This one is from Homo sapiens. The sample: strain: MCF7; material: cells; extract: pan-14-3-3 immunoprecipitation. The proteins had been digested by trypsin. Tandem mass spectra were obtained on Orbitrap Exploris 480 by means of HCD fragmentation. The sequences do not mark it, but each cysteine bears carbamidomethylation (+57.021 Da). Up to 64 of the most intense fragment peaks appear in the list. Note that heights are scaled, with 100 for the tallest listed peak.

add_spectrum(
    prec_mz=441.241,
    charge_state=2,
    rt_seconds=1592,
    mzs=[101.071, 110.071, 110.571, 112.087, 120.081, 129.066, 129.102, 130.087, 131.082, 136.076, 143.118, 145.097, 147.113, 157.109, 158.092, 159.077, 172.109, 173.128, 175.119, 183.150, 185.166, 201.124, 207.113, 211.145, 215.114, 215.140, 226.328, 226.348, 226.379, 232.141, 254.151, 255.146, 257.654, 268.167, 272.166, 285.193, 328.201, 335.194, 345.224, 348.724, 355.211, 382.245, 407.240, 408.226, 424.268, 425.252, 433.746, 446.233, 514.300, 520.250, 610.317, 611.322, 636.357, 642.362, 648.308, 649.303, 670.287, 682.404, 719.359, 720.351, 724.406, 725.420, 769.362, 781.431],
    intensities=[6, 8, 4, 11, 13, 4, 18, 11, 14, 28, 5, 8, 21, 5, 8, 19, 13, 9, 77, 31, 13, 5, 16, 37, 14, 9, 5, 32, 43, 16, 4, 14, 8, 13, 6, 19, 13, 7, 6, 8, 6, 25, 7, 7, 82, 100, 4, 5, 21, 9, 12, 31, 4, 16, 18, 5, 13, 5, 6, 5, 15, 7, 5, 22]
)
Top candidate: TGLFQTSK
Match confidence: probable, 90%
Chemical formula: C39H64N10O13
Monoisotopic mass: 880.4654 Da
Share of listed intensity explained: 13%
Bond coverage: 4 of 7
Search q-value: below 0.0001
From protein: Synaptotagmin-like protein 2 (SYTL2, Q9HCH5)
Residues: 186-193
Taxon: Homo sapiens
Neutral mass: 880.467 Da
Residues whose order the peaks leave open: T1-G2, F4-Q5, T6-S7
Assigned peaks:
147.11	y1
335.19	y3
610.32	y5
159.08	b2
272.17	b3
129.10	y1-18
130.09	y1-17
446.23	y4-17
254.15	b3-18
131.08	a2
101.07	Imm-Q
120.08	Imm-F